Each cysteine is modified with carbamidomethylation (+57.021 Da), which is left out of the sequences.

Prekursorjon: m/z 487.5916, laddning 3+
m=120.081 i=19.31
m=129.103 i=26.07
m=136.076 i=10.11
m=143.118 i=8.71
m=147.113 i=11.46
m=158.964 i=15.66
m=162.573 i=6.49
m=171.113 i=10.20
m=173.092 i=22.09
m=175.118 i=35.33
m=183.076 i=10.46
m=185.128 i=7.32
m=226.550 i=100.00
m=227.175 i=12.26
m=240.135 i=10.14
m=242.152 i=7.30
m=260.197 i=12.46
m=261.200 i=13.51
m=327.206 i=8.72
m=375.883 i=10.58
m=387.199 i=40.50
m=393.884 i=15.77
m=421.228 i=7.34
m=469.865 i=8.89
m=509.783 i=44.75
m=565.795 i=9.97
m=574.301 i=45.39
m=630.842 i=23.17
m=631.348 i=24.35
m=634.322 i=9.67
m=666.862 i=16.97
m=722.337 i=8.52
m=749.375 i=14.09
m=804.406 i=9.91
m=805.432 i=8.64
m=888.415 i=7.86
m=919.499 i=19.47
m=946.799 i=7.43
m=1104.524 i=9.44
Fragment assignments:
  173.09 a2
  175.12 y1
  183.08 b2-H2O
  387.20 y3
  509.78 y9++
  565.80 y10-NH3++
  574.30 y10++
  630.84 y11++
  631.35 y11++ isotope
  749.38 y7
  919.50 b9-H2O
First choice: EALELRPAGHPDR (99%)
Modified residues: none
Calculated mass: 1459.7532 Da
Error: -0.1 ppm
Residues whose order the peaks leave open: E1-A2, L5-R6, P7-H10, P11-D12

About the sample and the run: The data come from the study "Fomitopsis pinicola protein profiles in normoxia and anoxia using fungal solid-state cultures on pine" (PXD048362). Sample: Fomitopsis pinicola. Proteolysis was carried out with trypsin. For these measurements the instrument was Orbitrap Exploris 480.